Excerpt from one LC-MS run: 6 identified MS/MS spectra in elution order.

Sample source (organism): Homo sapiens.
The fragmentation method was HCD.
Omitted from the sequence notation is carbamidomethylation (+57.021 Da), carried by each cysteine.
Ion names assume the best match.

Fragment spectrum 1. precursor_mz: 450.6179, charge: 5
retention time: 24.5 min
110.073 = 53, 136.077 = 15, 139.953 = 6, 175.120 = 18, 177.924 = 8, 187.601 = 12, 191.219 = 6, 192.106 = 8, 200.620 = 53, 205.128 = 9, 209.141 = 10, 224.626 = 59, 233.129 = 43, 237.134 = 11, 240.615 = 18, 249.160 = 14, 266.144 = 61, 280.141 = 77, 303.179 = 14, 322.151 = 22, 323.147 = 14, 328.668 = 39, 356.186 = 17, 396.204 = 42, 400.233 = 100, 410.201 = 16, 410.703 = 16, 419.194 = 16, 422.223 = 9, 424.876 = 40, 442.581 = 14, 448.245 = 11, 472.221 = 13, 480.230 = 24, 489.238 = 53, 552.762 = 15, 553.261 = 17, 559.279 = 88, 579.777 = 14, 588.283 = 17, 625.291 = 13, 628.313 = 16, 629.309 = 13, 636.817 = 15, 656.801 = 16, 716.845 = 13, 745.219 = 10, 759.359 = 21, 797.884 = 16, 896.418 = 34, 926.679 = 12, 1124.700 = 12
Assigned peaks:
175.12,y1 +R
303.18,y2 +Q
400.23,y3 +P
200.62,y3^2+
628.31,y5 +NN
759.36,y6 +M
896.42,y7 +H
552.76,y9^2+ +AH
588.28,y10^2+ +A
424.88,y11^3+ +P
237.13,b2 +HV
187.60,b3^2+ +H
559.28,b5 +GQ
280.14,b5^2+
328.67,b6^2+ +P
410.20,b7^2+ +Y
489.24,b9^2+ +TG
192.11,y3-NH3^2+
656.80,y12-NH3^2+
356.19,b3-H2O
480.23,b9-H2O^2+
209.14,a2
323.15,HGQ internal
419.19,PYTG internal
110.07,imm. H
136.08,imm. Y
410.70,b7^2+ iso1
553.26,y9^2+ iso1
Candidates:
* HVHGQPYTGPAAHHMNNPQR: 0.99
Molecular formula: C96H141N35O27S; Explained intensity: 65%; Protein match: Ubiquitin carboxyl-terminal hydrolase 9X (USP9X, Q93008); Position in protein: 2512-2531

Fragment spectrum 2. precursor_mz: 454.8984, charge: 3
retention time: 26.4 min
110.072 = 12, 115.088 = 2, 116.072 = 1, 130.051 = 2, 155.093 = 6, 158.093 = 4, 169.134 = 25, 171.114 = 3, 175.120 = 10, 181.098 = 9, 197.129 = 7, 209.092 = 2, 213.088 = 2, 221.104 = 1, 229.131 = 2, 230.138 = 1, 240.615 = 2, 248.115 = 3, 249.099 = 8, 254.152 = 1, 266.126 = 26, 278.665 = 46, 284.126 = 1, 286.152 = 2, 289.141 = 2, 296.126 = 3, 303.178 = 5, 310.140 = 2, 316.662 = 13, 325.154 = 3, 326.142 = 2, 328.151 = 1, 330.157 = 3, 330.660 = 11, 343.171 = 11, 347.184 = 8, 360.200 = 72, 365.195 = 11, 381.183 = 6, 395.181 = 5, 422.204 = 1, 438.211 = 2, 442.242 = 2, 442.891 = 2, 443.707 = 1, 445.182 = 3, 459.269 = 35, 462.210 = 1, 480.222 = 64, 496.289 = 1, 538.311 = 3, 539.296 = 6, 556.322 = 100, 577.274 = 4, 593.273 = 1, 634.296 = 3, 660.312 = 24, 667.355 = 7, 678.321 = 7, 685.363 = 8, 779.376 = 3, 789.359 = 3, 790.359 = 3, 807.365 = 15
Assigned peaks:
175.12,y1 +R
303.18,y3 +GA
360.20,y4 +G
459.27,y5 +V
230.14,y5^2+
556.32,y6 +P
278.67,y6^2+
685.36,y7 +E
266.13,b2 +HQ
365.20,b3 +V
480.22,b4 +D
240.62,b4^2+
577.27,b5 +P
289.14,b5^2+
678.32,b6 +T
807.37,b7 +E
158.09,y1-NH3
229.13,y2-NH3
286.15,y3-NH3
343.17,y4-NH3
539.30,y6-NH3
667.36,y7-H2O
248.12,b2-H2O
249.10,b2-NH3
347.18,b3-H2O
462.21,b4-H2O
660.31,b6-H2O
330.66,b6-H2O^2+
789.36,b7-H2O
395.18,b7-H2O^2+
443.71,b8-H2O^2+
779.38,a7
169.13,PV-CO internal
197.13,PV internal
213.09,DP internal
254.15,PVG internal
310.14,PTE-H2O internal
328.15,PTE internal
110.07,imm. H
790.36,b7-H2O iso1
Candidates:
* HQVDPTEPVGGAR: 0.99
Molecular formula: C57H91N19O20; Explained intensity: 88%; Protein match: Retrotransposon-derived protein PEG10 (PEG10, Q86TG7); Position in protein: 266-278

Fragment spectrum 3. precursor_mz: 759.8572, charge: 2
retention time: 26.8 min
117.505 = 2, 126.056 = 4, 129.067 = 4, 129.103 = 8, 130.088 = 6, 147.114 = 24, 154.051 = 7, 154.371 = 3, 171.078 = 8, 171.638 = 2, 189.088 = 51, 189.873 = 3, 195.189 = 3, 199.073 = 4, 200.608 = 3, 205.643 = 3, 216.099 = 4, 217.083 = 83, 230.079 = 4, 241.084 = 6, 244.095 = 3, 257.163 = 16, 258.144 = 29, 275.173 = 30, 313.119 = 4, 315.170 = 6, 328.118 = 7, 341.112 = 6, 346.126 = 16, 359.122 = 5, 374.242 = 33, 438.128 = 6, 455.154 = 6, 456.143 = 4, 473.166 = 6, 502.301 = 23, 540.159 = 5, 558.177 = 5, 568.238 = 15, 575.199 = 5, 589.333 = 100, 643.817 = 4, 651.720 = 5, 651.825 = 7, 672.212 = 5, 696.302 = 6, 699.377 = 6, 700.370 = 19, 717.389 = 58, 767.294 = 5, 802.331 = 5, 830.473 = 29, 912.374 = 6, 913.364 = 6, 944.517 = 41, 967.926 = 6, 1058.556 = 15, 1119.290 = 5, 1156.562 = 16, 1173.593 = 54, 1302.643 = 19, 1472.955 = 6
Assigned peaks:
147.11,y1 +K
275.17,y2 +Q
374.24,y3 +V
502.30,y4 +Q
589.33,y5 +S
717.39,y6 +Q
830.47,y7 +L
944.52,y8 +N
1058.56,y9 +N
1173.59,y10 +N[Deamidated]
1302.64,y11 +E
651.83,y11^2+
217.08,b2 +SE
346.13,b3 +E
575.20,b5 +N[Deamidated]N
802.33,b7 +NL
129.10,y1-H2O
130.09,y1-NH3
257.16,y2-H2O
258.14,y2-NH3
699.38,y6-H2O
700.37,y6-NH3
1156.56,y10-NH3
199.07,b2-H2O
328.12,b3-H2O
558.18,b5-NH3
672.21,b6-NH3
912.37,b8-H2O
913.36,b8-NH3
189.09,a2
216.10,QS internal
230.08,N[Deamidated]N internal
315.17,SQV internal
341.11,EN[Deamidated]N-H2O internal
359.12,EN[Deamidated]N internal
473.17,EN[Deamidated]NN internal
Candidates:
* SEEN[Deamidated]NNLQSQVQK: 0.95
* SEENN[Deamidated]NLQSQVQK: 0.05
Molecular formula: C60H99N19O27; Explained intensity: 86%; Protein match: Retrotransposon-derived protein PEG10 (PEG10, Q86TG7); Position in protein: 24-36

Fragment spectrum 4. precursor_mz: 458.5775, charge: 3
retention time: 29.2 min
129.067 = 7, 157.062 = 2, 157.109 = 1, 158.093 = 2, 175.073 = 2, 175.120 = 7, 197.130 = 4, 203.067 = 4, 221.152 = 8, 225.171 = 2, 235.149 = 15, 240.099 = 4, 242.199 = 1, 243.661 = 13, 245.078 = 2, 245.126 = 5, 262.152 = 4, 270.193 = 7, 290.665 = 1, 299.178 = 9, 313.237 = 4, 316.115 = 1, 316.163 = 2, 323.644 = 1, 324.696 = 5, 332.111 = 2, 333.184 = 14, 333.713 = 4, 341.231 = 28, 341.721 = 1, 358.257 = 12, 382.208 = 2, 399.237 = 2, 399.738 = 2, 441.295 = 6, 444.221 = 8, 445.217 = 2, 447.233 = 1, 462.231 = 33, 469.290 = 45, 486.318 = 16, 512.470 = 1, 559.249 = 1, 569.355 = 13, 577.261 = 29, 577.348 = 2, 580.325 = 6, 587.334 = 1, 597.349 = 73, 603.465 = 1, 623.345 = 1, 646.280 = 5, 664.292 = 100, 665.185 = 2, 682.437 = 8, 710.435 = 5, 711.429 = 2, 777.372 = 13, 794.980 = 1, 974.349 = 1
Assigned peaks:
175.12,y1 +R
262.15,y2 +S
462.23,y4 +EA
577.26,y5 +D
664.29,y6 +S
777.37,y7 +I
270.19,b2 +RL
341.23,b3 +A
469.29,b4 +Q
235.15,b4^2+
597.35,b5 +Q
299.18,b5^2+
710.44,b6 +I
399.24,b7^2+ +S
157.11,y1-H2O
158.09,y1-NH3
245.13,y2-NH3
316.16,y3-NH3
444.22,y4-H2O
559.25,y5-H2O
646.28,y6-H2O
323.64,y6-H2O^2+
580.33,b5-NH3
290.67,b5-NH3^2+
242.20,a2
313.24,a3
441.30,a4
569.36,a5
682.44,a6
175.07,SD-CO internal
203.07,SD internal
245.08,DE internal
316.12,DEA internal
332.11,SDE internal
Candidates:
* RLAQQISDEASR: 0.99
Molecular formula: C55H96N20O21; Explained intensity: 80%; Protein match: Ubiquitin carboxyl-terminal hydrolase 9X (USP9X, Q93008); Position in protein: 1220-1231

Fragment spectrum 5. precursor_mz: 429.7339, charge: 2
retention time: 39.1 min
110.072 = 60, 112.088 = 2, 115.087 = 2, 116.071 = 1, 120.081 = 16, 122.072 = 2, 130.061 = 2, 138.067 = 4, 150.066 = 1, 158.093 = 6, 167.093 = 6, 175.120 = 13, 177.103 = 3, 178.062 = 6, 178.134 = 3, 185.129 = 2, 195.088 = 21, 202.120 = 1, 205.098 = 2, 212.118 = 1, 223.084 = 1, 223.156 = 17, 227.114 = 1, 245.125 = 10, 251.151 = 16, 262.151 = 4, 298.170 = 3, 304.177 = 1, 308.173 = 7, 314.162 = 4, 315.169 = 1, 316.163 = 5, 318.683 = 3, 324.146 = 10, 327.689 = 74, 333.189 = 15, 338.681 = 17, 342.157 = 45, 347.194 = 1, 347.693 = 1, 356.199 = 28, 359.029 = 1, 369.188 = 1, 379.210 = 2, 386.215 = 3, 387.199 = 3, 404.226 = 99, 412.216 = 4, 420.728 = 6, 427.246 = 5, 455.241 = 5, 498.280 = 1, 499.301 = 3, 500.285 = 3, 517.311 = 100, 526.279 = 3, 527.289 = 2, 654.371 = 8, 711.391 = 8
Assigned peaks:
175.12,y1 +R
262.15,y2 +S
333.19,y3 +A
404.23,y4 +A
517.31,y5 +L
654.37,y6 +H
327.69,y6^2+
711.39,y7 +G
356.20,y7^2+
205.10,b2 +FG
342.16,b3 +H
455.24,b4 +L
526.28,b5 +A
158.09,y1-NH3
245.13,y2-NH3
316.16,y3-NH3
386.22,y4-H2O
387.20,y4-NH3
499.30,y5-H2O
500.29,y5-NH3
318.68,y6-H2O^2+
347.19,y7-H2O^2+
324.15,b3-H2O
177.10,a2
314.16,a3
427.25,a4
498.28,a5
420.73,parent-H2O^2+
167.09,GH-CO internal
185.13,LA internal
195.09,GH internal
223.16,HL-CO internal
251.15,HL internal
308.17,GHL internal
379.21,GHLA internal
110.07,imm. H
112.09,imm. R-NH3
120.08,imm. F
Candidates:
* FGHLAASR: 0.99
Molecular formula: C38H59N13O10; Explained intensity: 91%; Protein match: Ubiquitin carboxyl-terminal hydrolase 9X (USP9X, Q93008); Position in protein: 1651-1658

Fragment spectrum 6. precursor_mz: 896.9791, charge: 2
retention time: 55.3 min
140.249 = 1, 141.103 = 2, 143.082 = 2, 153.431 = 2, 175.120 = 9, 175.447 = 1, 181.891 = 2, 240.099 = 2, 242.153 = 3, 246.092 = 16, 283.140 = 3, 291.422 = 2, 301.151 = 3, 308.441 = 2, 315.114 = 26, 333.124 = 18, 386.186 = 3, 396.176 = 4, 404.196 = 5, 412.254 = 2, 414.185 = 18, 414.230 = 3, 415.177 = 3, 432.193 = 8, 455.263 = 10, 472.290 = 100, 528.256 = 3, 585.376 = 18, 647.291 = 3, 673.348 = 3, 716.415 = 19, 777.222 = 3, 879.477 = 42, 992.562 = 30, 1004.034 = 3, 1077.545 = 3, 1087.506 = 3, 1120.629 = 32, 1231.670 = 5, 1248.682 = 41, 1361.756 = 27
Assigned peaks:
175.12,y1 +R
472.29,y4 +PSI
585.38,y5 +I
716.42,y6 +M
879.48,y7 +Y
992.56,y8 +L
1120.63,y9 +Q
1248.68,y10 +Q
1361.76,y11 +I
246.09,b2 +MN
333.12,b3 +S
432.19,b4 +V
1077.55,b9
455.26,y4-NH3
315.11,b3-H2O
414.19,b4-H2O
528.26,b5-NH3
404.20,a4
242.15,IQ internal
283.14,NSV-H2O internal
301.15,NSV internal
Candidates:
* MNSVIQQLYMIPSIR: 0.99
Molecular formula: C79H133N21O22S2; Explained intensity: 90%